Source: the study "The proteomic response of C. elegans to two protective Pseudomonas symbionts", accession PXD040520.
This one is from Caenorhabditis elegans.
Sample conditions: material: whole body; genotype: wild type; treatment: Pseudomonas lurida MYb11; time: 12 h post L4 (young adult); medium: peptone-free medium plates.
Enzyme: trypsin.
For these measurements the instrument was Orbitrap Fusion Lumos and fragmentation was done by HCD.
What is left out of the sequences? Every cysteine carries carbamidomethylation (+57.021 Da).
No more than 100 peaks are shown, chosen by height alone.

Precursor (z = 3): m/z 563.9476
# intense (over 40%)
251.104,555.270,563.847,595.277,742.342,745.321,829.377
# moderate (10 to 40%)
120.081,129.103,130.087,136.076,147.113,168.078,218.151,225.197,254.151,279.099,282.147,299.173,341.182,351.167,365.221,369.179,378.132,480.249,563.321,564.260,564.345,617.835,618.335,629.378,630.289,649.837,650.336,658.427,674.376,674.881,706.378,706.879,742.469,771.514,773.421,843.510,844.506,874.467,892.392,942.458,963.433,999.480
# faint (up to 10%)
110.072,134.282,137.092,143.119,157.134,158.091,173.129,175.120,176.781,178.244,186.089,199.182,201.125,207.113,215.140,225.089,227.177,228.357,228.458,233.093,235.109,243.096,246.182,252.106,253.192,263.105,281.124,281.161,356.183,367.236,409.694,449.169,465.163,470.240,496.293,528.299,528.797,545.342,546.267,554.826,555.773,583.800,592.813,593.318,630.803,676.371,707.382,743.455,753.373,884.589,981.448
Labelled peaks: 147.113 -> y_1 +K; 246.182 -> y_2 +V; 528.299 -> y_8²⁺; 592.813 -> y_9²⁺ +E; 649.837 -> y_10²⁺ +N; 706.378 -> y_11²⁺ +L; 279.099 -> b_2 +DY; 129.103 -> y_1-H2O; 130.087 -> y_1-NH3; 470.240 -> y_7-NH3²⁺; 496.293 -> y_8-CH4SO²⁺; 583.800 -> y_9-H2O²⁺; 617.835 -> y_10-CH4SO²⁺; 674.376 -> y_11-CH4SO²⁺; 251.104 -> a_2; 120.081 -> F immonium; 136.076 -> Y immonium; 252.106 -> a_2 isotope; 528.797 -> y_8²⁺ isotope; 593.318 -> y_9²⁺ isotope; 618.335 -> y_10-CH4SO²⁺ isotope; 650.336 -> y_10²⁺ isotope; 674.881 -> y_11-CH4SO²⁺ isotope; 706.879 -> y_11²⁺ isotope; 707.382 -> y_11²⁺ 2nd isotope
Candidates:
- DYLNEVRPYFM[+15.9949]VK (99%)
Modifications: oxidation on M11
Elemental formula: C78H116N18O22S
Theoretical neutral mass: 1688.8232 Da
Error: -1.3 ppm
Share of listed intensity explained: 26%